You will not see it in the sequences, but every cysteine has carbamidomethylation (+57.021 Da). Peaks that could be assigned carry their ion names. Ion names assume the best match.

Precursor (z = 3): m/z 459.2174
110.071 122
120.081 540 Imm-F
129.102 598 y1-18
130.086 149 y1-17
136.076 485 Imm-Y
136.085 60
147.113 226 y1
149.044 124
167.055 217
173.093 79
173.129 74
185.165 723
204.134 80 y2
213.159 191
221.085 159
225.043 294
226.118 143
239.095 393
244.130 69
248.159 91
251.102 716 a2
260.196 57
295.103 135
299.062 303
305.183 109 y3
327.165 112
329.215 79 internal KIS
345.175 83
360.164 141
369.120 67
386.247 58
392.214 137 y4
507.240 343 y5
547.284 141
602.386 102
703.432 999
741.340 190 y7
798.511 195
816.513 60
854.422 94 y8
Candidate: DYDKISFN(deam)STGK, 0.99
Modifications: deamidation on N8 | Theoretical neutral mass: 1374.6303 Da | Protein match: TonB-dependent Receptor Plug Domain (SAMN05444388_10978, A0A1M5S0F2) | Organism: Flavobacterium johnsoniae | Observed mass: 1374.630 Da

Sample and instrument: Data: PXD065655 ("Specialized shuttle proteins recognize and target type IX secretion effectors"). organism=Flavobacterium johnsoniae. Cells cross-linked with DSSO, lysed in DDM, anti-GFP agarose pull-down, short SDS-PAGE stacking, in-gel trypsin digest; nanoLC C18 50 cm, Q Exactive Plus, data-dependent top-10 HCD, label-free quantification. Sample details: strain: CJ1827 (streptomycin-resistant derivative of ATCC 17061); material: cell lysate; medium: Casitone Yeast Extract (CYE); extract: anti-GFP co-immunoprecipitation after DSSO cross-linking. Proteolysis was carried out with trypsin. Acquisition was done on Q Exactive Plus. Fragment peaks have been charge-reduced to 1+ wherever their charge could be determined.